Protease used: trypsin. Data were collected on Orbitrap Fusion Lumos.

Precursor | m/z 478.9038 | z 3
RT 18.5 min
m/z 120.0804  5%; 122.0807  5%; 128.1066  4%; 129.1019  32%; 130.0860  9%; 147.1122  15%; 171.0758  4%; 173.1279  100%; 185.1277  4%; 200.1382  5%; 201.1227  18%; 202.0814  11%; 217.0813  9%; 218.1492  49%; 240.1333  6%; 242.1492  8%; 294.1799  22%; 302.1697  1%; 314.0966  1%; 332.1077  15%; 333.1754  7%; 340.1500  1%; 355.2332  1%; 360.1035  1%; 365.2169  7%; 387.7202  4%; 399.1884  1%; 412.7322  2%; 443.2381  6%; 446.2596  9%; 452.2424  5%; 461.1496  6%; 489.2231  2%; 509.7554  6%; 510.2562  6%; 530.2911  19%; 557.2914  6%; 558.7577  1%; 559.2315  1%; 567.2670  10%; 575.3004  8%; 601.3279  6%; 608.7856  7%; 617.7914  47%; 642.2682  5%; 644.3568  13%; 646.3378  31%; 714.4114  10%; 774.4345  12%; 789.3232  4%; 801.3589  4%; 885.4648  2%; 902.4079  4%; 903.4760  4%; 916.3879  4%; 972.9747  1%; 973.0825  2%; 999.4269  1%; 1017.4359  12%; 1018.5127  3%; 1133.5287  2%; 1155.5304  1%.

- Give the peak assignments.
  147.1122 -> y1, 218.1492 -> y2, 333.1754 -> y3, 446.2596 -> y4, 575.3004 -> y5, 646.3378 -> y6, 774.4345 -> y7, 387.7202 -> y7++, 903.4760 -> y8, 452.2424 -> y8++, 509.7554 -> y9++, 1133.5287 -> y10, 567.2670 -> y10++, 617.7914 -> y11++, 201.1227 -> b2, 302.1697 -> b3, 129.1019 -> y1-H2O, 130.0860 -> y1-NH3, 200.1382 -> y2-H2O, 557.2914 -> y5-H2O, 885.4648 -> y8-H2O, 443.2381 -> y8-H2O++, 558.7577 -> y10-NH3++, 608.7856 -> y11-H2O++, 399.1884 -> b4-H2O, 173.1279 -> a2, 217.0813 -> internal TD, 314.0966 -> internal TDD-H2O, 332.1077 -> internal TDD, 360.1035 -> internal DDE, 461.1496 -> internal TDDE, 510.2562 -> y9++ 13C

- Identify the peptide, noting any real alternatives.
  SLTDDEKAELDAK
Reliability: firm, 99%